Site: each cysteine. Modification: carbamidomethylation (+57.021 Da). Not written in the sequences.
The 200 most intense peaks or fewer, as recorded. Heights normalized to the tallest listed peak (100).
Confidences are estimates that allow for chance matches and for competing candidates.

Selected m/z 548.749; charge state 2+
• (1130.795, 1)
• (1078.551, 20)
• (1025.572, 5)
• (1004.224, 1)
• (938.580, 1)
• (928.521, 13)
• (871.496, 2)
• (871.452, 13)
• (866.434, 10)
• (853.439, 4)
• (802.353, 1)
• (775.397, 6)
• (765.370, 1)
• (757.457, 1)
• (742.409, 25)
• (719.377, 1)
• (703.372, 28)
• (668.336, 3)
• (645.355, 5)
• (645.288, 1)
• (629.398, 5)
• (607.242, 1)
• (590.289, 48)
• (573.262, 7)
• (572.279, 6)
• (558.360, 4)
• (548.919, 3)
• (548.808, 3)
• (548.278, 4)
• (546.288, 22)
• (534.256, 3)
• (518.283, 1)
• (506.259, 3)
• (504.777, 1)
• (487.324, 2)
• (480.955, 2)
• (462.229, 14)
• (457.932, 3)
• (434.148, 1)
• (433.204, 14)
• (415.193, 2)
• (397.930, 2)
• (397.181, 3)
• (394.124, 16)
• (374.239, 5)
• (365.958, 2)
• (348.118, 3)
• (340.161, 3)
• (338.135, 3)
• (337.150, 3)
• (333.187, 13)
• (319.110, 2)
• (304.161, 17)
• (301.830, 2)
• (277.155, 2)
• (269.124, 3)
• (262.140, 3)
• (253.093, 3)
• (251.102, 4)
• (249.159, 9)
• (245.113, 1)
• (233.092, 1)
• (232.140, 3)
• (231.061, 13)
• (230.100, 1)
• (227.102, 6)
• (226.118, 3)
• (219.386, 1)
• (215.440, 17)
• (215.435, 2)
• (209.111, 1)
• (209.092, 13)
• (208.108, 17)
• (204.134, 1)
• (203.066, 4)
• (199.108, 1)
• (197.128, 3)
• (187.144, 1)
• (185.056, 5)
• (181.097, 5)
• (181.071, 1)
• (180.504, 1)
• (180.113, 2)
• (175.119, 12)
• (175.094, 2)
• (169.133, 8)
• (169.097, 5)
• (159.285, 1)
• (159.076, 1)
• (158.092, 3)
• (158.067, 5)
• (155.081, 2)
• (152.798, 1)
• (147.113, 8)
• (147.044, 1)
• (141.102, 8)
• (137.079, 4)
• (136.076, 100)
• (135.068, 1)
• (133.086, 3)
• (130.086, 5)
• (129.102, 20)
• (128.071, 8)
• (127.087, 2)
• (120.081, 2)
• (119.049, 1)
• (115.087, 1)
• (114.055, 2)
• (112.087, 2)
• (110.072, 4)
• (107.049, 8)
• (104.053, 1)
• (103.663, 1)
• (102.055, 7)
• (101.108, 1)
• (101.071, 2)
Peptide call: DDYLQETGR
Reliability: confident, 99%
Mods: none
Molecular formula: C45H69N13O19
Bonds covered: 7 of 8
Source protein: IMP dehydrogenase subunit (guaB, P73853)
Protein's organism: Synechocystis sp.
Fragment ions:
  101.071 Q immonium
  102.055 E immonium
  112.087 R-NH3 immonium
  136.076 Y immonium
  137.079 Y immonium iso1
  158.092 y1-NH3
  175.119 y1
  203.066 a2
  231.061 b2
  232.140 y2
  333.187 y3
  394.124 b3
  462.229 y4
  534.256 internal YLQE
  572.279 y5-H2O
  573.262 y5-NH3
  590.289 y5
  703.372 y6
  866.434 y7

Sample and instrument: The analysed material came from Synechocystis sp. PCC 6803. Sample conditions: strain: PCC 6803; material: cells; genotype: wild type with plasmid pVZ322S expressing Slr1079-3xFLAG; treatment: bait: Slr1079-3xFLAG; time: 24 h after rhamnose induction; medium: CD medium (high-density cultivation); extract: anti-FLAG co-immunoprecipitation eluate. Cleaved with trypsin. Tandem mass spectra were obtained on Q Exactive HF. Fragment peaks have been charge-reduced to 1+ wherever their charge could be determined.